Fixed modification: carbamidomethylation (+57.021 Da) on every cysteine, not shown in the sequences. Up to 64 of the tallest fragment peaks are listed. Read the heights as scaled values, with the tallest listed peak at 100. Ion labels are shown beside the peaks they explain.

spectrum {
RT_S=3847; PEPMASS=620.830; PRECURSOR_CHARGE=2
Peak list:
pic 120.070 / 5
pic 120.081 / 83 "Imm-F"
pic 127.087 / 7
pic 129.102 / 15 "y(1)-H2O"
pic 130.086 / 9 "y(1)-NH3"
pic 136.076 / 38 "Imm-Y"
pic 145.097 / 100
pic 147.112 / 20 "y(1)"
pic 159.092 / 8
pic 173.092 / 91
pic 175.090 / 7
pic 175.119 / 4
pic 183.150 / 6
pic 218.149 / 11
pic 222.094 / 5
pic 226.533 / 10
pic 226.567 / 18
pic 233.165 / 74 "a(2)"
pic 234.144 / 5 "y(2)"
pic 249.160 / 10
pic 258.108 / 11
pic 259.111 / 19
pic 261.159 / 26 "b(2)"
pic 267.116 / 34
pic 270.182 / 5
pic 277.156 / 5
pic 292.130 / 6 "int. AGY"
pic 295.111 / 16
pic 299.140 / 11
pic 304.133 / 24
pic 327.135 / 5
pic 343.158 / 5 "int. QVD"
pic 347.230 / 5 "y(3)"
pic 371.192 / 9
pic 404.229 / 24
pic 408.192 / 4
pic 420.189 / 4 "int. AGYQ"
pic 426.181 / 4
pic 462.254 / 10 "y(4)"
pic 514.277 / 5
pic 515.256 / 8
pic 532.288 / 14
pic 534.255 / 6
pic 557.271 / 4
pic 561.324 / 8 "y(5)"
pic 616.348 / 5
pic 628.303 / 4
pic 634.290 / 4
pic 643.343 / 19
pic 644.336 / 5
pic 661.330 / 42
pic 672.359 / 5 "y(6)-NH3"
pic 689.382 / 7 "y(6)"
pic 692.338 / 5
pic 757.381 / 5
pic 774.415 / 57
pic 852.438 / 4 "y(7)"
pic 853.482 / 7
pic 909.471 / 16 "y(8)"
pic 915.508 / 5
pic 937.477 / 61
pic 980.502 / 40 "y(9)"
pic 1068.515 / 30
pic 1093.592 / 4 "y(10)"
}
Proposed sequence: FLAGYQVDLSK (prob. 0.99)
Molecular formula: C58H89N13O17
Monoisotopic mass: 1239.6499 Da
Matched intensity: 34%
Bond coverage: 10 of 10
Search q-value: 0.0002
Protein: Uncharacterized protein (Ferpe_0597, H9UB34)
Species: Fervidobacterium pennivorans

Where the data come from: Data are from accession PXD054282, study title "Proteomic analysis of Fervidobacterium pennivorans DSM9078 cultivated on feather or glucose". Organism(s): Fervidobacterium pennivorans DSM 9078. Sample details: strain: DSM 9078; genome: CP003260. Proteolysis was carried out with trypsin. Spectra were acquired on Orbitrap Exploris 480.